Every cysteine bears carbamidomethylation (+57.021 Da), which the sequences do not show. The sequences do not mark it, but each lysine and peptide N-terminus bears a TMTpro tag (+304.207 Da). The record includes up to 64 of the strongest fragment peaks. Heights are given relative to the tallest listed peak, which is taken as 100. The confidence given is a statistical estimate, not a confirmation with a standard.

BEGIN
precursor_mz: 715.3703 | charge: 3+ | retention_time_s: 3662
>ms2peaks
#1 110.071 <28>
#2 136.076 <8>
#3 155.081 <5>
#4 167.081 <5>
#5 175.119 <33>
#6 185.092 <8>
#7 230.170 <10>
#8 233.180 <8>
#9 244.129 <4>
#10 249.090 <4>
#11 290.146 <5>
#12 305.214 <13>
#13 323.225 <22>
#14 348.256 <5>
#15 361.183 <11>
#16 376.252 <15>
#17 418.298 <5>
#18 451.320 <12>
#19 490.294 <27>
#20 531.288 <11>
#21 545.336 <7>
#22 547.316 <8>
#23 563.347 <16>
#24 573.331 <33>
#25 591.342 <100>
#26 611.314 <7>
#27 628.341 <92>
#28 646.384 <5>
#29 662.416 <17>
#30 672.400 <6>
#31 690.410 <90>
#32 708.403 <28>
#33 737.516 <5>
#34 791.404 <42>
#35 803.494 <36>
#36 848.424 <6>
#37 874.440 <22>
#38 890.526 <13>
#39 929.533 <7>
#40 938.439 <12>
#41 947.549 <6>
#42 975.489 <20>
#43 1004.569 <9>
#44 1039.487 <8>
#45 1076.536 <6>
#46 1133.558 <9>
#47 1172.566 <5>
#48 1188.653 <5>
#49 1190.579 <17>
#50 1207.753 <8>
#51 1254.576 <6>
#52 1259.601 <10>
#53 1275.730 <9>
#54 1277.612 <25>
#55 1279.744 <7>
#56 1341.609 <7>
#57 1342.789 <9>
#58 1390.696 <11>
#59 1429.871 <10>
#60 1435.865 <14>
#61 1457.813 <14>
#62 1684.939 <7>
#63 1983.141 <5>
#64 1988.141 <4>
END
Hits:
  ANTVLSGGTTM[Oxidation]YPGIADR: 0.99
Mods: oxidation on M11
Calculated monoisotopic mass: 2143.0904 Da
Mass error: -0.6 ppm
Bond coverage: 16 of 17
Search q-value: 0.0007
Peptide ends: one end was not made by the enzyme
Assignments:
* 175.119 = y1
* 290.146 = y2
* 361.183 = y3
* 531.288 = y5
* 628.341 = y6
* 791.404 = y7
* 938.439 = y8
* 1039.487 = y9
* 1254.576 = y12
* 1341.609 = y13
* 376.252 = b1
* 490.294 = b2
* 591.342 = b3
* 690.410 = b4
* 803.494 = b5
* 890.526 = b6
* 947.549 = b7
* 1004.569 = b8
* 611.314 = y6-NH3
* 874.440 = y8-CH4SO
* 975.489 = y9-CH4SO
* 1076.536 = y10-CH4SO
* 1133.558 = y11-CH4SO
* 1190.579 = y12-CH4SO
* 1277.612 = y13-CH4SO
* 1390.696 = y14-CH4SO
* 573.331 = b3-H2O
* 672.400 = b4-H2O
* 929.533 = b7-H2O
* 1188.653 = b10-H2O
* 348.256 = a1
* 563.347 = a3
* 662.416 = a4
* 155.081 = internal-PG
* 249.090 = internal-TM[Oxidation]
* 136.076 = imm. Y
* 305.214 = whole tag

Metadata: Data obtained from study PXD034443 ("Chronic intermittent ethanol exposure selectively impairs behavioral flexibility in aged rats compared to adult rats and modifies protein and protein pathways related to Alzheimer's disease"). The specimen is from Rattus norvegicus. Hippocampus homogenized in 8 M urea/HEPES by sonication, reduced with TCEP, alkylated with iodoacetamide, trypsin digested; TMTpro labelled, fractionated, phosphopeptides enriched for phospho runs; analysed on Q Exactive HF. Conditions of this sample: material: hippocampus; time: aged (70 weeks old at start); tmt mix: ethanol gavage and water gavage rats; fraction: 17. Digestion protease: trypsin. MS used: Q Exactive HF.